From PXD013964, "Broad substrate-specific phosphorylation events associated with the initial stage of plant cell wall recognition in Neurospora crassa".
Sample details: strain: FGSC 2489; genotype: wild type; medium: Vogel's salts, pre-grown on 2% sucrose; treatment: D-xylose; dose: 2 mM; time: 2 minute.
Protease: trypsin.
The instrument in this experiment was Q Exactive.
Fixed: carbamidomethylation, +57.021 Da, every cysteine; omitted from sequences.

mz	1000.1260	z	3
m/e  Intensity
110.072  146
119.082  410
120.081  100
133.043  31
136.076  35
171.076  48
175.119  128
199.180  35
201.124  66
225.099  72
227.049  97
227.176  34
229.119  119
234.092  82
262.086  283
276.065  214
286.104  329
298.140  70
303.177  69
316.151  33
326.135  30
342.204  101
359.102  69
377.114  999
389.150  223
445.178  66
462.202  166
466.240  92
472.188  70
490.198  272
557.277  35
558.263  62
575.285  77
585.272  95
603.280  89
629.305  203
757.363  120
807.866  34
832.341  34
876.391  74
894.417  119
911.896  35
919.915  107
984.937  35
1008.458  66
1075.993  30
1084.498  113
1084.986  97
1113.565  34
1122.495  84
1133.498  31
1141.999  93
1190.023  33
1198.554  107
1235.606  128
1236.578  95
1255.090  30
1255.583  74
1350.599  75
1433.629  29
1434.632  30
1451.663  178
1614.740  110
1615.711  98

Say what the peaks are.
  175.119 y1
  303.177 y2
  466.240 y3
  629.305 y4
  757.363 y5
  894.417 y6
  1008.458 y7
  1122.495 y8
  1235.606 y9
  1350.599 y10
  1451.663 y11
  1614.740 y12
  807.866 y12²⁺
  876.391 y13²⁺
  919.915 y14²⁺
  1084.498 y17²⁺
  1141.999 y18²⁺
  1198.554 y19²⁺
  1255.090 y20²⁺
  262.086 b2
  377.114 b3
  490.198 b4
  603.280 b5
  1433.629 y11-H2O
  1434.632 y11-NH3
  1075.993 y17-NH3²⁺
  1133.498 y18-NH3²⁺
  1190.023 y19-NH3²⁺
  359.102 b3-H2O
  472.188 b4-H2O
  585.272 b5-H2O
  234.092 a2
  462.202 a4
  575.285 a5
  199.180 internal-LL-CO
  201.124 internal-SI
  225.099 internal-SH
  227.176 internal-LL
  229.119 internal-DL
  276.065 internal-CD
  298.140 internal-LDS-H2O
  316.151 internal-LDS
  342.204 internal-DLL
  389.150 internal-CDL
  110.072 immonium H
  133.043 immonium C(cam)
  136.076 immonium Y
  1255.583 y20²⁺ isotope

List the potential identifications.
TCDLLLDSIESHYTDLNNHQYYQR
Confidence in the match: confident, 99%

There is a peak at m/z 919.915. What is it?
m/z 919.915 = y14²⁺; the last 14 residues (SHYTDLNNHQYYQR), charge 2+.

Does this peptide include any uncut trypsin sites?
No.

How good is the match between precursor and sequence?
The error is 0.0 ppm, given a calculated m/z of 1000.1260.